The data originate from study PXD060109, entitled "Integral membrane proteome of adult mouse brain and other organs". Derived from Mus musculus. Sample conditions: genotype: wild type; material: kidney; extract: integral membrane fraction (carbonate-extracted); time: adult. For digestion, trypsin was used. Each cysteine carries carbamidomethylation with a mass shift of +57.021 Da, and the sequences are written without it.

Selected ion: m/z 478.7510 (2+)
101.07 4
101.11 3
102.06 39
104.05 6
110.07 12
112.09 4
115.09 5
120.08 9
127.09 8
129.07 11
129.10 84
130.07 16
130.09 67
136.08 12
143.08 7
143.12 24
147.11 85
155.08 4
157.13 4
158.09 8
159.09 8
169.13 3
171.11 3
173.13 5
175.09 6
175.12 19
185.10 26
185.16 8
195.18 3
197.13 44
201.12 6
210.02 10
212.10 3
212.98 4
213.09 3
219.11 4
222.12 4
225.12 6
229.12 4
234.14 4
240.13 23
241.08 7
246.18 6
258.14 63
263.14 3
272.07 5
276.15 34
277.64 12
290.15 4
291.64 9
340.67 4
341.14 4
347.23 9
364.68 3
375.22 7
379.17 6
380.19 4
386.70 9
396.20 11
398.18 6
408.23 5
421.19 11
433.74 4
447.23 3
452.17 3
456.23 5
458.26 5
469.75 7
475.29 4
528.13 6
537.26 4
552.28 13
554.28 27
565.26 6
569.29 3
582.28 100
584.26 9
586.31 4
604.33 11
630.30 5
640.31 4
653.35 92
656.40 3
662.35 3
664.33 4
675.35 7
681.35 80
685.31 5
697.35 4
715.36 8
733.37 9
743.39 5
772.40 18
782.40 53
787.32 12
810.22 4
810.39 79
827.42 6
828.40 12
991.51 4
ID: [Formyl]-RPGGWVEK (90%)
PTMs: formylation on the N-terminus
Molecular formula: C43H65N13O12
Calculated mass: 955.4876 Da
Explained intensity: 65%
Cleavages seen: 6 of 7
Taxon: Mus musculus
Order not shown by the fragments: none
Ions assigned: 101.11 is immonium K, 102.06 is immonium E, 112.09 is immonium R-NH3, 127.09 is internal PG-CO, 129.10 is y1-H2O+, 130.09 is y1-NH3+, 147.11 is y1+, 155.08 is internal PG, 159.09 is immonium W, 185.10 is b1+, 201.12 is internal VE-CO, 212.10 is internal PGG, 229.12 is internal VE, 258.14 is y2-H2O+, 276.15 is y2+, 291.64 is b5++, 375.22 is y3+, 379.17 is b4-NH3+, 386.70 is y7++, 396.20 is b4+, 398.18 is internal PGGW, 469.75 is parent-H2O++, 554.28 is a5+, 565.26 is b5-NH3+, 582.28 is b5+, 653.35 is a6+, 675.35 is y6+, 681.35 is b6+, 772.40 is y7+, 782.40 is a7+, 810.39 is b7+